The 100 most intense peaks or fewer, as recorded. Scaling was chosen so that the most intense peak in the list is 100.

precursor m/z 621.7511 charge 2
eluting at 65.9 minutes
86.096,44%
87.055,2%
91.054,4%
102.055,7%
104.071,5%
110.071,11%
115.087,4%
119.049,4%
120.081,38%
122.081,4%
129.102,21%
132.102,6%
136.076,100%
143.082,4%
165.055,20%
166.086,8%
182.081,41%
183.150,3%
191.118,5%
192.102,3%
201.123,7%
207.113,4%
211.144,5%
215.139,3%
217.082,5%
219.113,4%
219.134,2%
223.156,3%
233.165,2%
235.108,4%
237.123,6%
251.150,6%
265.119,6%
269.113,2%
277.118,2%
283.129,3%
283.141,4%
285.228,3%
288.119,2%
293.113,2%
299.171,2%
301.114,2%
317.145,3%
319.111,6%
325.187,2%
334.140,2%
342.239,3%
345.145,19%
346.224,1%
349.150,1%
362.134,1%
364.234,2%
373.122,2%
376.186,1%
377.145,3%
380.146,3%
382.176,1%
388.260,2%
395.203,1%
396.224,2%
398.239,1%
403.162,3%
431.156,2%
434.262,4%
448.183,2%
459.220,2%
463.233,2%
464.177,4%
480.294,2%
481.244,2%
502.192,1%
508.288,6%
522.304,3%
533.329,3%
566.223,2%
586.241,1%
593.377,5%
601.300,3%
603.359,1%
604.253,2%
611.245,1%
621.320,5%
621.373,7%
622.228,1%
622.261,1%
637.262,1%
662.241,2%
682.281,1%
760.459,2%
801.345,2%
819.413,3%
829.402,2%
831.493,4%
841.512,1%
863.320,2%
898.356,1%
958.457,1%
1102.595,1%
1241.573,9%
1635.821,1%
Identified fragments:
182.081  y1
345.145  y2
235.108  b2
349.150  b3
464.177  b4
611.245  b5
682.281  b6
898.356  b8
207.113  a2
288.119  internal ASE
301.114  internal AND
334.140  internal DFA
362.134  internal SEY-18
377.145  internal NDF
380.146  internal SEY
448.183  internal ANDF
87.055  immonium N
102.055  immonium E
120.081  immonium F
136.076  immonium Y
Likeliest peptide: YANDFASEYY
Confidence: 99%
Modifications: none; Mass error: -0.0 ppm; Matched intensity: 42%; Cleavages seen: 7 of 9; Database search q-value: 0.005; Protein: Outer kinetochore KNL1 complex subunit KNL1 (KNL1, Q8NG31); Organism: Homo sapiens; Precursor neutral mass: 1241.488 Da; Stretches of unproven order: Y1-A2, S7-E8

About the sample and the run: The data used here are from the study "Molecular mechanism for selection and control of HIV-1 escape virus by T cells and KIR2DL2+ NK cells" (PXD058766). Organisms in this study: Homo sapiens and Human immunodeficiency virus 1. Conditions of this sample: strain: CD4.221-C*12:02; material: B lymphoblastoid cells; treatment: HIV-1 NL4-3 PolV472A infection; genotype: virus Pol V472A mutant; time: 3 days post infection; extract: HLA class I peptides (W6/32 immunoprecipitation); fraction: even fraction pool. Which protease was used? None; the peptides were measured undigested. Analysis was carried out on Q Exactive HF.